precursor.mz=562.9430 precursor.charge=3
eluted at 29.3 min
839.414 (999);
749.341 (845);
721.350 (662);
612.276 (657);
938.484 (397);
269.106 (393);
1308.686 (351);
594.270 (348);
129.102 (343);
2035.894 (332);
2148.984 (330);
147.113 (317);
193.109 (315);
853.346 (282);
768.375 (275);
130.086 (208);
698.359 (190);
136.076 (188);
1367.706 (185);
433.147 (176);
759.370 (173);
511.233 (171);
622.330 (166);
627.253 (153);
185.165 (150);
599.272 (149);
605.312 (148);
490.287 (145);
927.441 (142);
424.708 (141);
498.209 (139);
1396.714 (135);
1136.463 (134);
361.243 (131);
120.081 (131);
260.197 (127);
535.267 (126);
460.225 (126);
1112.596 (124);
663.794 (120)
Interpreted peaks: [(147.113, "y1 +K"), (260.197, "y2 +L"), (361.243, "y3 +T"), (490.287, "y4 +E"), (605.312, "y5 +D"), (768.375, "y6 +Y"), (839.414, "y7 +A"), (938.484, "y8 +V"), (269.106, "b2 +HM"), (511.233, "b4 +LE"), (612.276, "b5 +T"), (749.341, "b6 +H"), (424.708, "b7 2+ +V"), (460.225, "b8 2+ +A"), (599.272, "b10 2+ +YD"), (663.794, "b11 2+ +E"), (129.102, "y1-H2O"), (130.086, "y1-NH3"), (594.270, "b5-H2O"), (136.076, "Imm-Y")]
Top candidate: HMLETHVAYDETLK, probability 99%
Modifications: none; Monoisotopic mass: 1685.8083 Da; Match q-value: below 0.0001; Protein: Ribitol kinase (SMACR_02408, A0A8S8ZFG8); Protein positions: 362-375; Order taken from the database: H1-M2, L3-E4
Looks chimeric with: VLNRPGGFRDPGEPEEYC[Carbamidomethyl]R (4+), giving y3 498.209, y4 627.253, y6 853.346, b10 1112.596, y9 1136.463, y17 2035.894, y18 2148.984

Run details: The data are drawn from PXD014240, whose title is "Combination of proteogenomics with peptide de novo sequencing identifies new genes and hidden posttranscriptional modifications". Taxon: Sordaria macrospora. Recorded for this sample: strain: R19027 (wild type); genotype: wild type; genome: PRJNA391581; material: mycelium; time: 7 days; medium: BMM liquid medium; method: trypsin digestion, pH 8. Digestion protease: trypsin.